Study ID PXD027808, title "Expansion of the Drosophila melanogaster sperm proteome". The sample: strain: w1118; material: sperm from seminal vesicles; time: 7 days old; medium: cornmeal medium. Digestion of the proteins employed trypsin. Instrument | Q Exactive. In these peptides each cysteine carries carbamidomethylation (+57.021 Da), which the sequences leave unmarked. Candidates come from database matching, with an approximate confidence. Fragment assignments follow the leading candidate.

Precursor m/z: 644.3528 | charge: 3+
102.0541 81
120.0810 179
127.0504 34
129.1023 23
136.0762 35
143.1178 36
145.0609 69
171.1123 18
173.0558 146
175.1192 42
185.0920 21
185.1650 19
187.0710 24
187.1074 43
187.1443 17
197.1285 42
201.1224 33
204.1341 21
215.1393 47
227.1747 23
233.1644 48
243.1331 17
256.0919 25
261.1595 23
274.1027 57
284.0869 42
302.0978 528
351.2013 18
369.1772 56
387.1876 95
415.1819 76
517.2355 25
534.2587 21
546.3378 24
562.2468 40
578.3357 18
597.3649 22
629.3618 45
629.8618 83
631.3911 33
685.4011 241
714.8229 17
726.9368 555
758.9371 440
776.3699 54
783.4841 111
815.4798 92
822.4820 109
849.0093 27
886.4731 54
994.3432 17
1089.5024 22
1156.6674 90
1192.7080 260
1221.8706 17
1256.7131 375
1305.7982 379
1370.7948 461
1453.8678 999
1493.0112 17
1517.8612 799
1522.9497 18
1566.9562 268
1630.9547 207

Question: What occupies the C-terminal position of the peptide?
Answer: Arginine (R).

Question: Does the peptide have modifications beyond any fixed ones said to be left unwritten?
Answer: Yes. Modification(s): deamidation on N1 and oxidation on M16.

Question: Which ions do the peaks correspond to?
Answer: 175.12 -> y(1) +R | 886.47 -> y(8) | 578.34 -> y(10)^2 +LR | 1256.71 -> y(11) +T | 685.40 -> y(12)^2 +I | 758.94 -> y(13)^2 +F | 815.48 -> y(14)^2 +I | 173.06 -> b(2) +N(+0.98)G | 302.10 -> b(3) +E | 415.18 -> b(4) +I | 562.25 -> b(5) +F | 822.48 -> y(8)-64 | 546.34 -> y(10)-64^2 | 1192.71 -> y(11)-64 | 1305.80 -> y(12)-64 | 726.94 -> y(13)-64^2 | 783.48 -> y(14)-64^2 | 284.09 -> b(3)-18 | 145.06 -> a(2) | 274.10 -> a(3) | 387.19 -> a(4) | 534.26 -> a(5) | 102.05 -> E immonium | 120.08 -> F immonium

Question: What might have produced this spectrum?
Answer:
1. N(+0.98)GEIFITLRPLSPLGM(+15.99)R, probability 85%
2. N(+0.98)GEIFITLRP(+15.99)LSPLGMR, probability 5%
3. N(+0.98)GEIFITLRPLSP(+15.99)LGMR, probability 5%

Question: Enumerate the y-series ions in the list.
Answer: y1, y8, y10, y11, y12, y13 and y14.

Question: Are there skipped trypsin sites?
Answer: None present.

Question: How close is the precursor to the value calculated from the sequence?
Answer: We calculate m/z 644.3521, so the error is +1.0 ppm.